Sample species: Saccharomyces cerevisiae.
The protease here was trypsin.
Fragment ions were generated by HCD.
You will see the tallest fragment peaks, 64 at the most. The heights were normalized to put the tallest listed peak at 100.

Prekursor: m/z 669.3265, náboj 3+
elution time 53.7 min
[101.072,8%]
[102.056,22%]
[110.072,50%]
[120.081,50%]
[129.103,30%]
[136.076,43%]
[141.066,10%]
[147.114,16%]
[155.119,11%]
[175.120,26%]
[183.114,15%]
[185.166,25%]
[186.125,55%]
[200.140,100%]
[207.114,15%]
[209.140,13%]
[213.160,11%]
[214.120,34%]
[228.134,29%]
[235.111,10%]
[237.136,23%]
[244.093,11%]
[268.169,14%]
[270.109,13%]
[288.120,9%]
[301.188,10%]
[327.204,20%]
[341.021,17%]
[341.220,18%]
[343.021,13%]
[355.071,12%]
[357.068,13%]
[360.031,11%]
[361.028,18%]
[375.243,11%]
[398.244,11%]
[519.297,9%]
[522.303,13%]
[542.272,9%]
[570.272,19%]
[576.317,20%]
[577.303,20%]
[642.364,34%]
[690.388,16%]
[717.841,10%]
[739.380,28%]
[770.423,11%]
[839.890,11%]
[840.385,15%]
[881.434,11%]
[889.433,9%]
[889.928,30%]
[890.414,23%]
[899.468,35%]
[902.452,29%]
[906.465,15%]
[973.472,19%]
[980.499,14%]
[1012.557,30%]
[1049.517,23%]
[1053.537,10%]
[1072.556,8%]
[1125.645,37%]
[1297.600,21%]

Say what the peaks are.
175.120 is y1 +R, 375.243 is y3 +SI, 577.303 is y5 +SN[+0.9840], 690.388 is y6 +L, 906.465 is y8 +SE, 1053.537 is y9 +F, 1297.600 is y11 +DE, 717.841 is y12²⁺ +H, 840.385 is y15²⁺ +GST, 889.928 is y16²⁺ +V, 228.134 is b2 +NI, 327.204 is b3 +V, 889.433 is y8-NH3, 200.140 is a2, 102.056 is E immonium, 110.072 is H immonium, 120.081 is F immonium

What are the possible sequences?
NIVGSTHDEFSELSN[+0.9840]SIR
Est. probability: 95%

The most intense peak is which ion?
At m/z 200.140 the ion is a2, which denotes the first 2 residues (NI), charge 1+, minus CO.